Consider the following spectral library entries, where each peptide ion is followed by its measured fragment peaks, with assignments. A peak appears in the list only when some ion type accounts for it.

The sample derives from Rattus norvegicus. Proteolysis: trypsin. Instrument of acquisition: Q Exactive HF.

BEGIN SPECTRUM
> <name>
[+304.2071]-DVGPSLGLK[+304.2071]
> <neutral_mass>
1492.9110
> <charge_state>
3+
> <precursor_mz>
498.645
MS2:
143.118   11 int(LG-CO); 155.081   2 int(GP); 157.097   5 int(VG); 167.081   13 int(PS-H2O); 171.113   3 int(LG)
173.128   1 int(SL-CO); 185.092   5 int(PS); 201.123   2 int(SL); 224.103   11 int(GPS-H2O); 242.114   2 int(GPS)
305.214   11 tag ion; 420.241   31 b1; 451.320   99 y1; 491.315   5 a2; 519.310   30 b2
546.393   5 y2-H2O; 548.336   2 a3; 558.321   3 b3-H2O; 564.404   28 y2; 576.331   100 b3
603.416   2 y3-H2O; 621.425   71 y3; 673.384   5 b4; 732.421   18 a5; 734.510   7 y4
742.405   69 b5-H2O; 760.416   56 b5; 821.542   7 y5; 845.505   4 a6; 855.489   2 b6-H2O
873.500   4 b6; 912.511   2 b7-H2O; 930.522   21 b7
END SPECTRUM
Probability: 0.99

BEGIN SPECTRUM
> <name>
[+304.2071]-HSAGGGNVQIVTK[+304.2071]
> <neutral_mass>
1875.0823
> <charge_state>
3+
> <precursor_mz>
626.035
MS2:
110.071   1 imm(H); 172.072   1 int(GN); 214.155   3 int(QI-CO); 221.640   1 b1++; 228.134   3 int(VQ)
242.150   1 int(QI); 256.151   1 b2-H2O++; 286.114   1 int(GGGN); 305.214   4 tag ion; 414.278   2 a1
434.224   3 b7-H2O++; 434.714   1 b7-NH3++; 442.273   8 b1; 451.320   19 y1; 483.757   2 b8-H2O++
501.310   2 a2; 529.305   9 b2; 534.357   1 y2-H2O; 552.368   46 y2; 572.347   2 a3
582.332   3 b3-H2O; 600.342   10 b3; 633.426   2 y3-H2O; 651.436   41 y3; 657.364   8 b4
714.385   10 b5; 743.411   2 a6; 764.520   19 y4; 771.407   25 b6; 857.454   19 a7
874.568   3 y5-H2O; 875.552   5 y5-NH3; 885.449   100 b7; 892.578   6 y5; 956.523   19 a8
967.491   1 b8-NH3; 984.518   55 b8; 1084.581   4 a9; 1095.550   8 b9-NH3; 1112.576   30 b9
1208.635   1 b10-NH3; 1225.661   3 b10
END SPECTRUM
Probability: 0.99

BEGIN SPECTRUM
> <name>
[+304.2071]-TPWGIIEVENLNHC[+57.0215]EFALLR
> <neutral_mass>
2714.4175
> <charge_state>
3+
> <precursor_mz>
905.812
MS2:
110.071   18 imm(H); 120.081   3 imm(F); 158.092   2 y1-NH3; 159.091   3 imm(W); 175.119   19 y1
200.139   2 int(NL-CO); 201.123   3 int(EV-CO); 215.139   2 int(IE-CO); 228.134   2 int(NL); 229.118   4 int(EV)
243.134   10 int(IE); 244.093   2 int(EN); 252.109   3 int(NH); 256.144   5 int(PW-CO); 271.177   3 y2-NH3
284.139   6 int(PW); 288.203   5 y2; 298.097   2 int(HC[+57.0215]); 305.214   5 tag ion; 341.160   15 int(PWG)
342.202   2 int(IEV); 378.267   6 a1; 401.287   6 y3; 406.262   47 b1; 413.239   2 int(GIIE)
454.245   11 int(PWGI); 472.324   7 y4; 567.328   5 int(PWGII); 619.393   16 y5; 661.400   4 a3
689.395   16 b3; 696.371   8 int(PWGIIE); 746.416   65 b4; 831.505   13 a5; 859.500   100 b5
908.465   40 y7; 972.584   35 b6; 1028.500   2 y8-NH3; 1045.524   46 y8; 1073.632   2 a7
1101.627   31 b7; 1142.542   9 y9-NH3; 1159.567   42 y9; 1200.696   9 b8; 1255.627   4 y10-NH3
1272.651   16 y10; 1329.739   4 b9; 1369.668   8 y11-NH3; 1386.695   26 y11; 1443.781   3 b10
1498.718   11 y12-NH3; 1515.738   23 y12; 1556.867   6 b11; 1597.780   5 y13-NH3; 1614.805   16 y13
1726.827   7 y14-NH3; 1743.848   13 y14; 1807.968   3 b13; 1839.903   3 y15-NH3; 1856.932   10 y15
2010.018   2 y17-NH3; 2027.038   5 y17; 2097.036   4 b15; 2213.118   2 y18; 2244.107   3 b16
2293.147   6 y19-NH3; 2315.146   4 b17
END SPECTRUM
Probability: 0.99

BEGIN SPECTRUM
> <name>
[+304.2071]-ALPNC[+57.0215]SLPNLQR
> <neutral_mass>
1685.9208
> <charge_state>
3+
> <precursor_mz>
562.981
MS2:
158.092   1 y1-NH3; 175.119   9 y1; 184.108   3 int(PN-CO); 212.103   22 int(PN); 242.150   1 int(LQ)
286.151   3 y2-NH3; 303.177   2 y2; 305.214   2 tag ion; 325.187   5 int(LPN); 348.256   3 a1
376.251   28 b1; 399.235   2 y3-NH3; 416.262   4 y3; 453.245   2 int(PNLQ); 461.341   6 a2
489.336   96 b2; 513.278   3 y4-NH3; 530.305   9 y4; 586.388   5 b3; 610.330   10 y5-NH3
627.357   100 y5; 672.436   2 a4; 700.431   18 b4; 723.414   1 y6-NH3; 740.441   12 y6
827.473   20 y7; 860.461   5 b5; 919.500   1 a6; 929.483   5 b6-H2O; 930.471   3 b6-NH3
947.493   3 b6; 987.503   9 y8; 1101.547   4 y9
END SPECTRUM
Probability: 0.99

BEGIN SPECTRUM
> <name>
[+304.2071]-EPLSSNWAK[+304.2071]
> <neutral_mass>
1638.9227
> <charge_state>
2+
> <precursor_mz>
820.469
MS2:
305.215   16 tag ion; 406.262   15 a1; 434.257   63 b1; 451.320   30 y1; 522.357   22 y2
616.399   5 a3; 644.394   13 b3; 708.436   16 y3; 731.427   6 b4; 811.462   5 prec-H2O++
818.457   5 b5; 822.479   11 y4; 909.512   13 y5; 932.502   16 b6; 996.544   18 y6
1090.587   7 a7; 1101.555   8 b7-NH3; 1118.581   25 b7; 1161.620   5 a8; 1189.618   12 b8
1206.682   57 y8; 1639.929   100 prec
END SPECTRUM
Probability: 0.99